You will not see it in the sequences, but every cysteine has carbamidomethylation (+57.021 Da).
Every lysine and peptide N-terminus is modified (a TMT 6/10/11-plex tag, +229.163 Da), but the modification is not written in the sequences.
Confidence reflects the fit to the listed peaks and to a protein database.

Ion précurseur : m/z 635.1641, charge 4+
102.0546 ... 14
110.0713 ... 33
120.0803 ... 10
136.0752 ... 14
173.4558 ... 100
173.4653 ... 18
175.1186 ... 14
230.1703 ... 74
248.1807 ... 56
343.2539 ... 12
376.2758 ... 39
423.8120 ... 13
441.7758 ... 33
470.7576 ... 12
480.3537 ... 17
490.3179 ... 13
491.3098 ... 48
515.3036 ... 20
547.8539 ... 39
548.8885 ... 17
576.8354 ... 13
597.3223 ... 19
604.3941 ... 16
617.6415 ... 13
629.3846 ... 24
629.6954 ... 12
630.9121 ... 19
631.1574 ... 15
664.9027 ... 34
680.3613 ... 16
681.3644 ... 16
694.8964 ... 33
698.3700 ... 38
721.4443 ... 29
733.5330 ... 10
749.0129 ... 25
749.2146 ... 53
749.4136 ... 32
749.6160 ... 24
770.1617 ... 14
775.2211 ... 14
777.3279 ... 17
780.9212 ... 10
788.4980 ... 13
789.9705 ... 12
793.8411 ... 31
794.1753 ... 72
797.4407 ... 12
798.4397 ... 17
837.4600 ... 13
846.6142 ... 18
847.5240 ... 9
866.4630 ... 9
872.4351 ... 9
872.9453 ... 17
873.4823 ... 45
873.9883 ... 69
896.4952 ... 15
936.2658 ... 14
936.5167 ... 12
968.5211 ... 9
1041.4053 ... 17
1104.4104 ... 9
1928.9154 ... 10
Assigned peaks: 102.0546 is immonium E, 110.0713 is immonium H, 230.1703 is cleaved tag, 343.2539 is b1, 376.2758 is y1, 423.8120 is y3++, 480.3537 is y4++, 548.8885 is y5++, 629.3846 is b8++, 630.9121 is p-NH3++++, 631.1574 is p-NH3++++ M+1, 664.9027 is b9++, 721.4443 is b10++, 733.5330 is y2, 789.9705 is b11++, 846.6142 is y3
Sequences that fit:
1) LKGSGNLEAIHIIKK | 0.99
Monoisotopic mass: 2536.6240 Da | Intensity explained: 25% | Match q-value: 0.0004 | From protein: T-complex protein 1 subunit beta (CCT2, P78371) | Order not fixed by the main ion series: K2-E8

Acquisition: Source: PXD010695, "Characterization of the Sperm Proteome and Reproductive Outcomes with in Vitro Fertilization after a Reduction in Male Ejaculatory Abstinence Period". Organism of origin: Homo sapiens. Sample conditions: material: sperm from semen; clinical group: normal. The protein sample was treated with trypsin for digestion. The peptide ions were fragmented by HCD; the mass spectrometer was Orbitrap Fusion.